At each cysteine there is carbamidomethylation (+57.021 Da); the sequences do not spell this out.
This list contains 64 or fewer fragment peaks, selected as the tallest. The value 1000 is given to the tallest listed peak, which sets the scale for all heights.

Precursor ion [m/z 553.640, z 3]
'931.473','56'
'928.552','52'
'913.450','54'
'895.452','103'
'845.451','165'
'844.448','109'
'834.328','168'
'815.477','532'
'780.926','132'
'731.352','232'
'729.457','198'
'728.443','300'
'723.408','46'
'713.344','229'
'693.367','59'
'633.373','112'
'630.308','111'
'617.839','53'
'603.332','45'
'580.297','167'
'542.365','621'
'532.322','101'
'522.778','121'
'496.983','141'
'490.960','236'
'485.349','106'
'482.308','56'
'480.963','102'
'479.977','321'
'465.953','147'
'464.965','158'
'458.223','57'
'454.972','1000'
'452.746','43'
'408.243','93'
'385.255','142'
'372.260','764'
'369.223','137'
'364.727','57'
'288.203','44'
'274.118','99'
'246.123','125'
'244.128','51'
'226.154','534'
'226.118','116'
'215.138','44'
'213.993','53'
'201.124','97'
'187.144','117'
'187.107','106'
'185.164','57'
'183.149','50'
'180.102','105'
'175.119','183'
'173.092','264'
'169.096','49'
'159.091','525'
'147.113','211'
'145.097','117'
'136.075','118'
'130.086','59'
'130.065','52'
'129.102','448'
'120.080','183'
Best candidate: VDKDTATLSWGLPKK
Match confidence: 99%
Calculated mass: 1657.9039 Da
Cleavages seen: 9 of 14
Organism: Homo sapiens
Precursor neutral mass: 1657.898 Da
Residues the ladder does not order: V1-D4, T5-A6, P13-K14
Fragment assignments: {"129.10": "y1-18", "130.09": "y1-17", "147.11": "y1", "159.09": "immonium W", "187.11": "a2", "364.73": "y6^2+", "372.26": "y3", "408.24": "y7^2+", "458.22": "b4", "485.35": "y4", "542.37": "y5", "630.31": "b6", "713.34": "b7-18", "728.44": "y6", "731.35": "b7", "815.48": "y7", "844.45": "b8", "928.55": "y8", "931.47": "b9"}

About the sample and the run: The material is from Homo sapiens. Cleaved with trypsin. The fragmentation method was HCD.